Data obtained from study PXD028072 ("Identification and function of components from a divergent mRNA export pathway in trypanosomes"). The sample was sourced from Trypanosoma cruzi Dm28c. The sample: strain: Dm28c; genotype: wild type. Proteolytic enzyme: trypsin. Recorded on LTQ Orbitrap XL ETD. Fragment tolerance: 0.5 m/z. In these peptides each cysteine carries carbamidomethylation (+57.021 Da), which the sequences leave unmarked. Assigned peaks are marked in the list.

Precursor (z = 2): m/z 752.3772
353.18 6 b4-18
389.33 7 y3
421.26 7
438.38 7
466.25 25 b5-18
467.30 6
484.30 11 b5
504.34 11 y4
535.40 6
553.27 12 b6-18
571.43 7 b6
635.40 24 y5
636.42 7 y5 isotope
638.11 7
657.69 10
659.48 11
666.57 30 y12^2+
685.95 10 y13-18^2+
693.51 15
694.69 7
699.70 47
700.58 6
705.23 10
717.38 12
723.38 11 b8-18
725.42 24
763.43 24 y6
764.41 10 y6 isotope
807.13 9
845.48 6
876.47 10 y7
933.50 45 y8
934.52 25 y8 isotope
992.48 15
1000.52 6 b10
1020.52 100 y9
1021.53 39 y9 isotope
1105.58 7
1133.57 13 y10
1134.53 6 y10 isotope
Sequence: DGPTLSGLQMDITR
Chance of being right: 99%
Modifications: none | Formula: C62H106N18O23S | Mass error: -0.0 ppm | Backbone bonds with an ion: 9 of 13 | Organism: Trypanosoma cruzi | Observed mass: 1502.740 Da | Residues whose order the peaks leave open: D1-G2, P3-T4, I12-R14